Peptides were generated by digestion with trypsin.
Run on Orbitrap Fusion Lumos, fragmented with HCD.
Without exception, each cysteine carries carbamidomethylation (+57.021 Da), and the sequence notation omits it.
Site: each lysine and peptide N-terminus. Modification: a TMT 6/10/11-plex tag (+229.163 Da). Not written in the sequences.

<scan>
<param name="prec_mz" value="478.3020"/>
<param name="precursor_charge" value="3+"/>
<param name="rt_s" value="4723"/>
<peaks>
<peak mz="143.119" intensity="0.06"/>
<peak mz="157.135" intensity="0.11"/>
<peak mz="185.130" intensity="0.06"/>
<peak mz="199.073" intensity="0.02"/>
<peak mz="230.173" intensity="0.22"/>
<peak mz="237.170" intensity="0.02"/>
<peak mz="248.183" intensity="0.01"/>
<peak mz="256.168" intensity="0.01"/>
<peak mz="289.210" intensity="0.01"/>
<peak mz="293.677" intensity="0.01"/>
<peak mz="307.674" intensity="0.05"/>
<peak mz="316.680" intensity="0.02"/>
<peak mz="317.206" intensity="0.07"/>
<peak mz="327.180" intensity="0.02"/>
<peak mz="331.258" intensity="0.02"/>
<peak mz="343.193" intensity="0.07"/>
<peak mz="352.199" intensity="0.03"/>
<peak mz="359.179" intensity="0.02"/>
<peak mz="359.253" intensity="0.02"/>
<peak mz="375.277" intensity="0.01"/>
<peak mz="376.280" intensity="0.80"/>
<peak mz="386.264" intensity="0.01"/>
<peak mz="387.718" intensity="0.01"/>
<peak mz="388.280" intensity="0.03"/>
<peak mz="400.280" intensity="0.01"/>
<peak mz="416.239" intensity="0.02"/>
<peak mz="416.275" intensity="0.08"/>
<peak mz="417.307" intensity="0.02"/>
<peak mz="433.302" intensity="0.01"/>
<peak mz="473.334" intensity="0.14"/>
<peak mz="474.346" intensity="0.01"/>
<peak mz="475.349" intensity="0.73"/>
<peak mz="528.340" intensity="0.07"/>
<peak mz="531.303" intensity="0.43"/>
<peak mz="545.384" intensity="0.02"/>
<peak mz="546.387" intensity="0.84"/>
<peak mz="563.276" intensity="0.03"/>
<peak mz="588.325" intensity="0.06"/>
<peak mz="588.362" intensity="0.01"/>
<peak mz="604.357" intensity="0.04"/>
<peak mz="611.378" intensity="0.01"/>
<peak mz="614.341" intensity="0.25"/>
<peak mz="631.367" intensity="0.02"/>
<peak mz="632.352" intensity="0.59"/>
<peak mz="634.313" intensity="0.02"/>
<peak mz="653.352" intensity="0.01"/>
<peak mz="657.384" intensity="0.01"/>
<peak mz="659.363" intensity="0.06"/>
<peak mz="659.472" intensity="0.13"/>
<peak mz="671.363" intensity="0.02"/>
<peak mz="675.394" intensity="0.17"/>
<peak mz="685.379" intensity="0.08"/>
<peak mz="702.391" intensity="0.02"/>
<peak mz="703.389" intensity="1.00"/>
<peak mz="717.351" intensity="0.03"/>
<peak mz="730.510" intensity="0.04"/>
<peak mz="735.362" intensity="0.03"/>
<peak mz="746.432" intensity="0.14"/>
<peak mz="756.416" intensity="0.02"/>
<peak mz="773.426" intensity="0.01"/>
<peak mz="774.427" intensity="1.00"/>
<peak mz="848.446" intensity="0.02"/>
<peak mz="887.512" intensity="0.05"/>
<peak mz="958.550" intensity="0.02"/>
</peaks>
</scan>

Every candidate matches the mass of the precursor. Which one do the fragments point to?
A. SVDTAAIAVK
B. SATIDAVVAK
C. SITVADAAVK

Answer A: SVDTAAIAVK. Ion types: b and y; matched: 13 for A, 4 for B and 6 for C.

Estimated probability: 99%
Fragment assignments: y1 = 376.280, y2 = 475.349, y3 = 546.387, y4 = 659.472, y5 = 730.510, b1 = 317.206, b2 = 416.275, b3 = 531.303, b4 = 632.352, b5 = 703.389, b6 = 774.427, b7 = 887.512, b8 = 958.550, y1-NH3 = 359.253, b4-H2O = 614.341, b5-H2O = 685.379, b6-H2O = 756.416, a1 = 289.210, a2 = 388.280, a4 = 604.357, a5 = 675.394, a6 = 746.432, internal AI-CO = 157.135, internal AI = 185.130, internal AAI = 256.168, intact tag = 230.173